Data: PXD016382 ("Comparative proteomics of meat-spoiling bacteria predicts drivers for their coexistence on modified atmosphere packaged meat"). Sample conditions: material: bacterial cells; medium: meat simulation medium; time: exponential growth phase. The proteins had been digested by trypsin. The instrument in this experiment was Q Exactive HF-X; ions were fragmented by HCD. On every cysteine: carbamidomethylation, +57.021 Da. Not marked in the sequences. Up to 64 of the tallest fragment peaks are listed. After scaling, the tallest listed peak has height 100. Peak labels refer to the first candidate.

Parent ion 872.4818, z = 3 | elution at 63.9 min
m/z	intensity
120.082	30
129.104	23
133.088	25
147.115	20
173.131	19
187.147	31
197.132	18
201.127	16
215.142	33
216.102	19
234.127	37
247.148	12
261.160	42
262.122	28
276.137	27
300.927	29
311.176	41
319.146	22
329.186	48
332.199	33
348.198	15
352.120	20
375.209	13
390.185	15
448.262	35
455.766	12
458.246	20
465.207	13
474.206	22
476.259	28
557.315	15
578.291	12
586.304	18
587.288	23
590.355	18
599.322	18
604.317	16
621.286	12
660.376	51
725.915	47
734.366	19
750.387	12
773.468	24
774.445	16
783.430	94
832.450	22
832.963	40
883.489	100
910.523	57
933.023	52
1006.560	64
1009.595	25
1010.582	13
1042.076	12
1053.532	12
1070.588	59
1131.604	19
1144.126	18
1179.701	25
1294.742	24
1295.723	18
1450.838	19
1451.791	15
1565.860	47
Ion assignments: 147.115: y(1) +K, 261.160: y(2) +N, 332.199: y(3) +A, 660.376: y(6) +SQL, 773.468: y(7) +I, 910.523: y(8) +H, 455.766: y(8)^2+, 1009.595: y(9) +V, 1179.701: y(11) +GL, 590.355: y(11)^2+, 1294.742: y(12) +D, 725.915: y(14)^2+ +GV, 1565.860: y(15) +N(+0.98), 783.430: y(15)^2+, 832.963: y(16)^2+ +V, 883.489: y(17)^2+ +T, 933.023: y(18)^2+ +V, 1006.560: y(19)^2+ +F, 1042.076: y(20)^2+ +A, 1070.588: y(21)^2+ +G, 1144.126: y(22)^2+ +F, 215.142: b(2) +LT, 329.186: b(3) +N, 476.259: b(4) +F, 604.317: b(6) +GA, 129.104: y(1)-18, 197.132: b(2)-18, 311.176: b(3)-18, 458.246: b(4)-18, 586.304: b(6)-18, 587.288: b(6)-17, 734.366: b(7)-17, 832.450: b(8)-18, 187.147: a(2), 448.262: a(4), 173.131: VT-28 internal, 201.127: VT internal, 216.102: TN internal, 234.127: NF-28 internal, 247.148: FV internal, 262.122: NF internal, 276.137: FGA internal, 319.146: NFG internal, 348.198: FVT internal, 375.209: GAFV internal, 390.185: NFGA internal, 120.082: imm. F
Putative IDs:
  LTNFGAFVTVN(+0.98)GVDGLVHISQLANK, very high, 99%
PTMs: deamidation on N11; Mass error: +18.4 ppm; Explained intensity: 84%; Backbone bonds with an ion: 19 of 24; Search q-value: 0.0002; Protein match: 30S ribosomal protein S1 (rpfA, A0A1D2LUN4); Taxon: Brochothrix thermosphacta